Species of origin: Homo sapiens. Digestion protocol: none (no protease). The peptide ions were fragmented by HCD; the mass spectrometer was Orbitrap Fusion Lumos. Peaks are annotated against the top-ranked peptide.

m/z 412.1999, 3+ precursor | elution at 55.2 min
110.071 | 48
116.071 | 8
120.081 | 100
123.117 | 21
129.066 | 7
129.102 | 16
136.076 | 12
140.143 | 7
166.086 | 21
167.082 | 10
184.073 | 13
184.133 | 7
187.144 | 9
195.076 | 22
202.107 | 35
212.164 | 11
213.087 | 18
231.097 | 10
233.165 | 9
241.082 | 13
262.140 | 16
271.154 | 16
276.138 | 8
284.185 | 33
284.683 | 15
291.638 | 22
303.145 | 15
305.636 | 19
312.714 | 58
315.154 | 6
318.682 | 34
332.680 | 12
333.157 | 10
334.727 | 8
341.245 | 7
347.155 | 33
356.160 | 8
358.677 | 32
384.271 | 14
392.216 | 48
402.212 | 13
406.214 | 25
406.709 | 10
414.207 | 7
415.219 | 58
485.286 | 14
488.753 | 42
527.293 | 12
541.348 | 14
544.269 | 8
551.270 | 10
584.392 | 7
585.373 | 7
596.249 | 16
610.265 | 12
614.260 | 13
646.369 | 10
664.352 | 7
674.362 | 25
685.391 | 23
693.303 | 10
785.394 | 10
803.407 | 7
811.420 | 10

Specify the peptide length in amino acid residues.
Peptide length = 9 residues.

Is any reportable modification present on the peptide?
No reportable modification.

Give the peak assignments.
y1 at 166.086, y2 at 303.145, y5++ at 358.677, y6++ at 415.219, y7++ at 488.753, b6 at 803.407, y6-H2O at 811.420, y6-H2O++ at 406.214, y6-NH3++ at 406.709, y8-H2O++ at 544.269, b2-H2O at 241.082, b6-H2O at 785.394, a2 at 231.097, int(RQE) at 414.207, int(LRQE) at 527.293, int(RQEH) at 551.270, imm. H at 110.071, imm. F at 120.081

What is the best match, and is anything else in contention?
EEFLRQEHF, probability 0.99

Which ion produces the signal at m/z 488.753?
Ion y7++ is the peak at m/z 488.753: the last 7 residues (FLRQEHF), charge 2+.